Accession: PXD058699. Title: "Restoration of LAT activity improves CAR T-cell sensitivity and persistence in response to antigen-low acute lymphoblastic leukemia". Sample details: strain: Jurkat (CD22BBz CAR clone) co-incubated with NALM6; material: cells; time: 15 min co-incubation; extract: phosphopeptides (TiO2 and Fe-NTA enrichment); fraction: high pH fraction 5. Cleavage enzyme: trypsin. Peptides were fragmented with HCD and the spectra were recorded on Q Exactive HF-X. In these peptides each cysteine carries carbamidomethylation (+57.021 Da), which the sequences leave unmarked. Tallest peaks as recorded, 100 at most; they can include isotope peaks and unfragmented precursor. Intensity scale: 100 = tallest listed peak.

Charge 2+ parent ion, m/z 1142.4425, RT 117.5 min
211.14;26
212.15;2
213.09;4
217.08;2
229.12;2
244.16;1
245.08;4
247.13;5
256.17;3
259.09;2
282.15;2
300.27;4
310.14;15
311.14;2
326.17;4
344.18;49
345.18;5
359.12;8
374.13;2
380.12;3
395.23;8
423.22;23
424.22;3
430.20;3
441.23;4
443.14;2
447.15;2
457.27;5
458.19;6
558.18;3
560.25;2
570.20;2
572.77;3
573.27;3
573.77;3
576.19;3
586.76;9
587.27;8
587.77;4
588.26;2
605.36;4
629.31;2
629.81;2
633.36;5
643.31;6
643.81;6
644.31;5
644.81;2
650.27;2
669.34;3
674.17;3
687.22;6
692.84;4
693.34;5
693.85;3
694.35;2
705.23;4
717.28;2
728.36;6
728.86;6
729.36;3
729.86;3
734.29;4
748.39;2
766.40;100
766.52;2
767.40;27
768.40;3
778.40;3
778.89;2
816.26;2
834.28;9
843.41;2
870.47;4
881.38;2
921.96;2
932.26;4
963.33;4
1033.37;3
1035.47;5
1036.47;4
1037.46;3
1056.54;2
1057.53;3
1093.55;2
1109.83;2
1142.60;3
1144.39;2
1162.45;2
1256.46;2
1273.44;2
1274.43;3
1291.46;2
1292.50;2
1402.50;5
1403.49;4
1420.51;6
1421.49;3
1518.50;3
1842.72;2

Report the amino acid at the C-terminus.
That is aspartate (D).

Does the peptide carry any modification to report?
Yes (phosphorylation on S8).

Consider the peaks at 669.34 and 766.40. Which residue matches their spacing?
Between the peaks lies a gap of 97.06, matching proline (P), for which the residue mass is 97.05.

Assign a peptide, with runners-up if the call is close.
DENVEFDS[+79.9663]DEEEPPDLPLD
Confidence in the match: secure, 99%

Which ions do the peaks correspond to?
211.14 internal-LP
212.15 internal-LP M+1
213.09 internal-PD
217.08 a2
229.12 y2-H2O
245.08 b2
247.13 y2
259.09 internal-EE
310.14 internal-PPD
311.14 internal-PPD M+1
326.17 y3-H2O
344.18 y3
345.18 y3 M+1
359.12 b3
423.22 internal-PPDL
424.22 internal-PPDL M+1
430.20 a4
457.27 y4
458.19 b4
570.20 b5-NH3
633.36 internal-PPDLPL
669.34 y6
717.28 b6-NH3
734.29 b6
748.39 y7-H2O
766.40 y7
767.40 y7 M+1
1033.37 b9-H3PO4
1291.46 b11-H3PO4
1420.51 b12-H3PO4
1518.50 b12
1842.72 b16-H3PO4

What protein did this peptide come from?
Sodium channel modifier 1 (SCNM1, Q9BWG6), residues 212 to 230.